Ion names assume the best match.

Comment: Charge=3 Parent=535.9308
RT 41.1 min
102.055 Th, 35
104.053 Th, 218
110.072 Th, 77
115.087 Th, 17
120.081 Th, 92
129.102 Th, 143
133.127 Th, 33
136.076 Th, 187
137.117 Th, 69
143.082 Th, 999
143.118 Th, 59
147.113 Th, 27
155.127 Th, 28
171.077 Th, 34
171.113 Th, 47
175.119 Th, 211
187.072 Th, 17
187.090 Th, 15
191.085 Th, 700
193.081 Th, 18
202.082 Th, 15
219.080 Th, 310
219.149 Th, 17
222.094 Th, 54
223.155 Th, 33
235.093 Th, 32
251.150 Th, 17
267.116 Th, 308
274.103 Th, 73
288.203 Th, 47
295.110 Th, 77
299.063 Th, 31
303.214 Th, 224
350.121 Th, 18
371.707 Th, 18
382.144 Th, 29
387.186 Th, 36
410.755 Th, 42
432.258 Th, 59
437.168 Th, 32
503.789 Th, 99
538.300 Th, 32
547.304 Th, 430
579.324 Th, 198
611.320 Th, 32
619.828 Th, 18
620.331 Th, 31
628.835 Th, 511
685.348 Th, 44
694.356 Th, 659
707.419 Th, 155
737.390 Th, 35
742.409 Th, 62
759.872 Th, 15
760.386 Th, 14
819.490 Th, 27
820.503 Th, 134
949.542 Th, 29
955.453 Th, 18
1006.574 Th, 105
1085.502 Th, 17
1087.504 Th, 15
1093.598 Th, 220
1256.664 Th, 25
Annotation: y1+ 175.119, y2+ 303.214, y3+ 432.258, y4+ 579.324, y5+ 707.419, y6+ 820.503, y6++ 410.755, y7+ 949.542, y8+ 1006.574, y8++ 503.789, y9+ 1093.598, y9++ 547.304, y10+ 1256.664, y10++ 628.835, y11++ 694.356, y12++ 759.872, b2+ 219.080, b3+ 350.121, y9-H2O++ 538.300, y10-H2O++ 619.828, y11-H2O++ 685.348, a2+ 191.085, internal GE 187.072, internal MY-CO 267.116, internal SGE 274.103, internal MY 295.110, internal MYS 382.144, internal SGEL 387.186, internal YSGE 437.168, E immonium 102.055, M immonium 104.053, F immonium 120.081, Y immonium 136.076
ID: SMMYSGELKFEKR (confidence 95%)
Calculated monoisotopic mass: 1604.7691 Da; Mass error: +0.9 ppm; Matched intensity: 72%; Protein match: Inosine-5'-monophosphate dehydrogenase 1 (IMPDH1, P20839); Protein's organism: Homo sapiens; Precursor neutral mass: 1604.771 Da; Residues the ladder does not order: none

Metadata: The sample comes from Homo sapiens. Digestion: trypsin. Note that fragmentation was by HCD.